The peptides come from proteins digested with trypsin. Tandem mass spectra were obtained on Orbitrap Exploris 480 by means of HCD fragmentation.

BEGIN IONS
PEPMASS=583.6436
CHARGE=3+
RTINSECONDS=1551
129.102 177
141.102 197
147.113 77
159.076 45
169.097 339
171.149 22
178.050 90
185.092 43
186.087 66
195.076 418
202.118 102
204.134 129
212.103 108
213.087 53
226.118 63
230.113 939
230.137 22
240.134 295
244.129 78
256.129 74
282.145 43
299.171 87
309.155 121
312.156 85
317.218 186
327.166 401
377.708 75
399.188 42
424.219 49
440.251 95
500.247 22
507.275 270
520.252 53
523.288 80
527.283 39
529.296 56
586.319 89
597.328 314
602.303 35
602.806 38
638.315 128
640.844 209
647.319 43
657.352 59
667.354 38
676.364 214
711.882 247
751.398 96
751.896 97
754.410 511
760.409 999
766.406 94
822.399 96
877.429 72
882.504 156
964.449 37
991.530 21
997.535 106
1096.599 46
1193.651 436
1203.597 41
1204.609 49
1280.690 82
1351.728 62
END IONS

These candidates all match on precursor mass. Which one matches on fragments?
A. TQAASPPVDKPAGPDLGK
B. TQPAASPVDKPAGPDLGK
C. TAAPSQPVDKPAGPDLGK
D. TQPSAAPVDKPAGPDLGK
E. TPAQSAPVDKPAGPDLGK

(B)
Matched b and y ions by option: 15 for A, 21 for B, 14 for C, 17 for D and 15 for E.

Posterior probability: 99%
Matched peaks: 147.113 -> y1 | 204.134 -> y2 | 317.218 -> y3 | 529.296 -> y5 | 586.319 -> y6 | 657.352 -> y7 | 754.410 -> y8 | 377.708 -> y8²⁺ | 882.504 -> y9 | 997.535 -> y10 | 1096.599 -> y11 | 1193.651 -> y12 | 597.328 -> y12²⁺ | 1280.690 -> y13 | 640.844 -> y13²⁺ | 1351.728 -> y14 | 676.364 -> y14²⁺ | 711.882 -> y15²⁺ | 760.409 -> y16²⁺ | 507.275 -> y16³⁺ | 230.113 -> b2 | 327.166 -> b3 | 129.102 -> y1-H2O | 667.354 -> y14-H2O²⁺ | 751.398 -> y16-H2O²⁺ | 751.896 -> y16-NH3²⁺ | 212.103 -> b2-H2O | 213.087 -> b2-NH3 | 309.155 -> b3-H2O | 1203.597 -> b13-NH3 | 602.303 -> b13-NH3²⁺ | 202.118 -> a2 | 299.171 -> a3 | 141.102 -> internal PA-CO | 159.076 -> internal AS | 169.097 -> internal PA | 185.092 -> internal SP | 226.118 -> internal QP | 240.134 -> internal PAA | 244.129 -> internal DK | 256.129 -> internal ASP | 312.156 -> internal PVD | 399.188 -> internal SPVD | 424.219 -> internal PAASP | 440.251 -> internal PVDK | 523.288 -> internal PAASPV | 602.806 -> b13-NH3²⁺ isotope | 1204.609 -> b13-NH3 isotope